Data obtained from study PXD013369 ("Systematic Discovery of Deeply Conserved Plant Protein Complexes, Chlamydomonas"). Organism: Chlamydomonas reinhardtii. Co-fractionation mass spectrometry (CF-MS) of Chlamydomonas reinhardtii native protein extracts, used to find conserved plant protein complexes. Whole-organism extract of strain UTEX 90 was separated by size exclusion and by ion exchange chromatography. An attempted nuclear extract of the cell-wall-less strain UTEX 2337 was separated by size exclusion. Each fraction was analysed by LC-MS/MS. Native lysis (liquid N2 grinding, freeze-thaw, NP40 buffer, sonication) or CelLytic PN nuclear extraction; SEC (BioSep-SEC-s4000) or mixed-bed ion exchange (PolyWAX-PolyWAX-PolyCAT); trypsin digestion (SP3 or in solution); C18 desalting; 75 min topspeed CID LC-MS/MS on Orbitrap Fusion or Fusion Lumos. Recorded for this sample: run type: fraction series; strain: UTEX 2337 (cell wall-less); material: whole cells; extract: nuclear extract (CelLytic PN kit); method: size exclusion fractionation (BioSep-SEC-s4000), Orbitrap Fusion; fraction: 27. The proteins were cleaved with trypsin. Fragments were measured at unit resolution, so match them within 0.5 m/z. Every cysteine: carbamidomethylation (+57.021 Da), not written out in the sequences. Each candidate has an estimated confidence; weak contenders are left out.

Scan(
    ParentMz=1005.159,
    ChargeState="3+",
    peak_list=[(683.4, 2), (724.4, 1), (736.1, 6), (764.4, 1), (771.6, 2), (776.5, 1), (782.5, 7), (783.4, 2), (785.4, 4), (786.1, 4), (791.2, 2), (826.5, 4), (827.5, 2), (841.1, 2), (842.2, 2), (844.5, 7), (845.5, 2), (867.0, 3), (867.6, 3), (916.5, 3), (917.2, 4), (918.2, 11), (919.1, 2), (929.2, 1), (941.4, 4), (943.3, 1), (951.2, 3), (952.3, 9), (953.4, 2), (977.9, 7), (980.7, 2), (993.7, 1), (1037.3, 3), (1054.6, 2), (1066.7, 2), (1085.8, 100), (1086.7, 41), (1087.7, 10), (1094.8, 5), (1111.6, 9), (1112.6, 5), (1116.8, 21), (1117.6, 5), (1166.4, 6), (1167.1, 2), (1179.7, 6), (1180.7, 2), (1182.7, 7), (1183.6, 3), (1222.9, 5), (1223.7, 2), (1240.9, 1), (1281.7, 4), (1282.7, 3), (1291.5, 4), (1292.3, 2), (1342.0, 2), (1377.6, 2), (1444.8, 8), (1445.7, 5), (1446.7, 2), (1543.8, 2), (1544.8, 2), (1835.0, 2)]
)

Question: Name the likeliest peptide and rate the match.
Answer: YPATHLVPSAAAPGHVYVAGLDYECAAGR (0.99)

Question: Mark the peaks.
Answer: b6 683.4, b15^2 736.1, b7 782.5, b7 iso1 783.4, b16^2 785.4, y7 826.5, y7 iso1 827.5, y15^2 841.1, b17^2 867.0, b18^2 916.5, y17^2 918.2, y8 941.4, b19^2 952.3, b21^2 1037.3, y9 1054.6, b22-18^2 1085.8, b22^2 1094.8, y10 1111.6, y10 iso1 1112.6, y22^2 1116.8, y23^2 1166.4, b12 1179.7, b12 iso1 1180.7, y11 1182.7, y11 iso1 1183.6, y24^2 1222.9, y12 1281.7, y12 iso1 1282.7, y25^2 1291.5, y13 1444.8, y13 iso1 1445.7, y14 1543.8, y14 iso1 1544.8, y17 1835.0

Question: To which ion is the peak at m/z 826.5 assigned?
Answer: m/z 826.5 represents y7, namely the last 7 residues (YECAAGR), charge 1+.

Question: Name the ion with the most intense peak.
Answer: The identity of the m/z 1085.8 peak is b22-18^2: the first 22 residues (YPATHLVPSAAAPGHVYVAGLD), charge 2+ after loss of water.

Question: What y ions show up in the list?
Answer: y7, y8, y9, y10, y11, y12, y13, y14, y15, y17, y22, y23, y24 and y25.